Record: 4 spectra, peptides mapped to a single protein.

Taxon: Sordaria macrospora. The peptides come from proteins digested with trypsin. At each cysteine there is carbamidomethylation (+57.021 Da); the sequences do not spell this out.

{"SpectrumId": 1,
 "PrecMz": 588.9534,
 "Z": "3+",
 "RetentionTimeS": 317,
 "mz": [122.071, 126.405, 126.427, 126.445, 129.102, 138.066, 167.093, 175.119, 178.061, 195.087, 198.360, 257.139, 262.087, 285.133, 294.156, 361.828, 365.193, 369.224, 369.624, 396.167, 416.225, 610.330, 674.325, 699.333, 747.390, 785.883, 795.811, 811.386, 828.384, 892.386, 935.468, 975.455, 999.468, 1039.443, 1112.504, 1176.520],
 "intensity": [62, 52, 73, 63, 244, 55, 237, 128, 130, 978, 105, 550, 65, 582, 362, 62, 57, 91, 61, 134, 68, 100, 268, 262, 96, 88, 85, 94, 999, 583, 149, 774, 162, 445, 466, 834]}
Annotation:
  195.09 b2
  294.16 b3
  674.33 y6
  167.09 a2
  999.47 y9
  935.47 y9-CH4SO
  175.12 y1
  610.33 y6-CH4SO
  747.39 y7-CH4SO
  811.39 y7
  369.22 y3
  785.88 y15++
  365.19 b4
Suggested sequence: GHVASTNVTSHGM(ox)TPPR (prob. 99%)

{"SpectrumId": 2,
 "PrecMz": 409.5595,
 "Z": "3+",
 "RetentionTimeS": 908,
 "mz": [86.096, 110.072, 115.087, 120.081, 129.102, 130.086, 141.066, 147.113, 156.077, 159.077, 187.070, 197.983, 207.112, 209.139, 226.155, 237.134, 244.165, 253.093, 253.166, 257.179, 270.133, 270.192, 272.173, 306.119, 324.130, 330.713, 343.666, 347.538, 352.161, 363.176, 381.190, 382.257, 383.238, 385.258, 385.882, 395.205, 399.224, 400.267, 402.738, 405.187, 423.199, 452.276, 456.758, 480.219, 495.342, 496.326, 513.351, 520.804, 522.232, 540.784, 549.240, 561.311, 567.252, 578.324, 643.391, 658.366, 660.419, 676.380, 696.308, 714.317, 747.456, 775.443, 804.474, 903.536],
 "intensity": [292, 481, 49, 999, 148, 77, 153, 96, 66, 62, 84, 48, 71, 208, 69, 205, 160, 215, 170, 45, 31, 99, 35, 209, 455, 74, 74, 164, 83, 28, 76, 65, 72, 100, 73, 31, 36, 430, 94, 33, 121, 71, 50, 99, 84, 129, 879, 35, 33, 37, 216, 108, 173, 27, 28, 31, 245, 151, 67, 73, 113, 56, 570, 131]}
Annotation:
  120.08 imm. F
  513.35 y4
  804.47 y7
  110.07 imm. H
  324.13 b3
  400.27 y3
  86.10 imm. L/I
  660.42 y5
  549.24 b6-H2O
  253.09 int DH
  306.12 b3-H2O
  209.14 int HV-CO
  237.13 int HV
  567.25 b6
  347.54 y9+++
  244.17 y2
  129.10 y1-H2O
  903.54 y8
  496.33 y4-NH3
  423.20 b4
  747.46 y6
  270.19 int LR
  480.22 b5
  147.11 y1
  402.74 y7++
  495.34 y4-H2O
  187.07 b2
  352.16 int DHV
  130.09 y1-NH3
  381.19 int HVGS
  330.71 y5++
  714.32 b7
  385.88 y10+++
  383.24 y3-NH3
  452.28 y8++
  226.16 y2-H2O
  696.31 b7-H2O
  382.26 y3-H2O
  159.08 a2
  257.18 y4++
  540.78 b10++
  520.80 y9++
  405.19 b4-H2O
  395.21 a4
  643.39 y5-NH3
  578.32 y10++
Suggested sequence: ADHVGSFLRPK (prob. 99%)

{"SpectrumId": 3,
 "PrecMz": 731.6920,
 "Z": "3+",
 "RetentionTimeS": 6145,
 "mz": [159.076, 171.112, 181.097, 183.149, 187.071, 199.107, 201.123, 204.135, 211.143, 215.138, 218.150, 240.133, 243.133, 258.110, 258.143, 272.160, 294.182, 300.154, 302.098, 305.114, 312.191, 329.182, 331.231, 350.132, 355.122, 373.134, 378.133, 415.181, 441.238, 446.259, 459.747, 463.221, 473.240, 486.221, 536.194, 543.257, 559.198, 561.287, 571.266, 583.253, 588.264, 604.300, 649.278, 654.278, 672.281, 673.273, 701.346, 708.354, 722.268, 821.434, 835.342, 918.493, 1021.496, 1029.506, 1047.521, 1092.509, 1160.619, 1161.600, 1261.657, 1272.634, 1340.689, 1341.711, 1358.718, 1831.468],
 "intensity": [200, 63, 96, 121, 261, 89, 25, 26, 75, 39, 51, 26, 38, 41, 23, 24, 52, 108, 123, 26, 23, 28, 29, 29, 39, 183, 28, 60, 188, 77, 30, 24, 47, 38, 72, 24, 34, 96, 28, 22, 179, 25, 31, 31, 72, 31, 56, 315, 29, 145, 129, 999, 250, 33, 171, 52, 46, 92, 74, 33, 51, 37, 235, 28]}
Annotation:
  918.49 y8
  708.35 y6
  187.07 b2
  1358.72 y12
  159.08 a2
  373.13 int DADA
  588.26 int PLFDD
  1047.52 y9
  821.43 y7
  835.34 b8
  302.10 int DAD
  183.15 int PL-CO
  300.15 b3
  561.29 y5
  181.10 int PT-H2O
  199.11 int PT
  446.26 y4
  211.14 int PL
  1261.66 y11
  672.28 b7
  171.11 int PT-CO
  415.18 b4
  701.35 int PLFDDI
  294.18 int PTL-H2O
  218.15 y2
  1340.69 y12-H2O
  473.24 int PLFD
  1160.62 y10
  258.11 int ADA
  215.14 int TL
  486.22 b5
  243.13 int LE
  1341.71 y12-NH3
  1029.51 y9-H2O
  654.28 b7-H2O
  459.75 y8++
  350.13 int DAY
  331.23 y3
  201.12 y2-NH3
  272.16 a3
  312.19 int PTL
Suggested sequence: DAIDADAYPTLEPLFDDIAK (prob. 99%)

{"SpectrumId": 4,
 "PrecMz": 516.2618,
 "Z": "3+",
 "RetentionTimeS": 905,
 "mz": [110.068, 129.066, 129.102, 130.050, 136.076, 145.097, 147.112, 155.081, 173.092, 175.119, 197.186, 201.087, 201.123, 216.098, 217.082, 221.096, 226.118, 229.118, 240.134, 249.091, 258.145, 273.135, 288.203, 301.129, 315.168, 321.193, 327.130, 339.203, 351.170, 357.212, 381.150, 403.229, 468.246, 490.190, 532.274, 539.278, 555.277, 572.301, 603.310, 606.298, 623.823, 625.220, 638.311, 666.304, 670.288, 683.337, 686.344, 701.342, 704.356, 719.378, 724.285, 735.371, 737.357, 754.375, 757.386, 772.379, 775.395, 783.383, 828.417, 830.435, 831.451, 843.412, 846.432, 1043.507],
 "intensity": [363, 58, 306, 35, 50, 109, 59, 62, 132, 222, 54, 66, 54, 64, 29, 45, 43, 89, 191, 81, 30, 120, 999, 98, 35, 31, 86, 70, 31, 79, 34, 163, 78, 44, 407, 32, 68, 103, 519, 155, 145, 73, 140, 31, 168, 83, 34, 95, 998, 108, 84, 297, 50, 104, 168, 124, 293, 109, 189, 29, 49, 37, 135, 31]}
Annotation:
  288.20 y2
  704.36 y6
  603.31 y5
  532.27 y4
  775.40 y7
  175.12 y1
  240.13 b2-H2O
  828.42 y8-H2O
  757.39 y7-H2O
  403.23 y3
  846.43 y8
  173.09 int AT
  772.38 b7
  145.10 int AT-CO
  754.38 b7-H2O
  701.34 b6
  229.12 int VE
  683.34 b6-H2O
  357.21 b3
  468.25 b4-H2O
  339.20 b3-H2O
  555.28 b5-H2O
  201.09 int AE
  216.10 int SQ
  155.08 int AT-H2O
  201.12 int VE-CO
  843.41 b8
  315.17 int AATA
  686.34 y6-H2O
  1043.51 y10-H2O
  258.15 b2
  217.08 int ES
Suggested sequence: EKVESQAATAEDLR (prob. 99%)

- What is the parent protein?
  Cobalamin-independent methionine synthase MetE C-terminal/archaeal domain-containing protein (SMACR_06023, A0A8S8ZCZ2).

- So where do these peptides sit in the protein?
  ADHVGSFLRPK (81-91), EKVESQAATAEDLR (98-111), GHVASTNVTSHGMTPPR (158-174), DAIDADAYPTLEPLFDDIAK (231-250).

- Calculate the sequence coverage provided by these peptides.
  62 out of 456 residues (14%).